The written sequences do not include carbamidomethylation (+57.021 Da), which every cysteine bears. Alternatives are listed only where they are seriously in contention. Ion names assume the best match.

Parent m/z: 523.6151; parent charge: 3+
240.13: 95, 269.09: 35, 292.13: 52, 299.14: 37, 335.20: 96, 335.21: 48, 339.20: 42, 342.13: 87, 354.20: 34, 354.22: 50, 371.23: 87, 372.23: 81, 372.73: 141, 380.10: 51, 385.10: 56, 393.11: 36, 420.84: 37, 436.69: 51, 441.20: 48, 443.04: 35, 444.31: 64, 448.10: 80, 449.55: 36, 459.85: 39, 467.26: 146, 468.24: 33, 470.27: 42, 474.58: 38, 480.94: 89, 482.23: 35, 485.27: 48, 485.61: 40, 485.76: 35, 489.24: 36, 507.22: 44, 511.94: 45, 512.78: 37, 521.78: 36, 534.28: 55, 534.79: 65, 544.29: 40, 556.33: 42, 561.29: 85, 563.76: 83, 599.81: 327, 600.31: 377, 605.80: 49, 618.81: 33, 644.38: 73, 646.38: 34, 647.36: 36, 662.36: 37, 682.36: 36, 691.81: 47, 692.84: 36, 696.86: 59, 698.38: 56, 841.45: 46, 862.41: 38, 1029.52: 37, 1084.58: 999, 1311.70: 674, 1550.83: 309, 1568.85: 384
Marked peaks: y3 +LRR 444.31, y5 +AE 644.38, y6++ +V 372.23, y9 +PED 1084.58, y10++ +N 599.81, y11 +L 1311.70, b3 +EKL 371.23, b4 +N 485.27, y4-NH3 556.33, y7-NH3 841.45, y8-NH3++ 485.76, y9-NH3++ 534.28, y11-H2O++ 647.36, b2-H2O 240.13, b3-NH3 354.20, b4-H2O 467.26, b4-NH3 468.24, prec 1568.85, internal PED 342.13, internal PEDV 441.20, y10++ isotope 600.31
What it could be:
#1 EKLNPEDVAELRR, 99%
Theoretical neutral mass: 1567.8318 Da; Source protein: CopY/TcrY family transcriptional repressor (CCNA_01712, A0A0H3C8M5); Species: Caulobacter vibrioides; Residues whose order the peaks leave open: E1-K2, P5-D7, A9-E10, L11-R13

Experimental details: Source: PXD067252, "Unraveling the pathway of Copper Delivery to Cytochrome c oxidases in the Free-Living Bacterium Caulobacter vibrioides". This one is from Caulobacter vibrioides NA1000. The sample: strain: NA1000; material: whole cells. Peptides were produced with trypsin as the protease. Spectrometer: timsTOF Pro.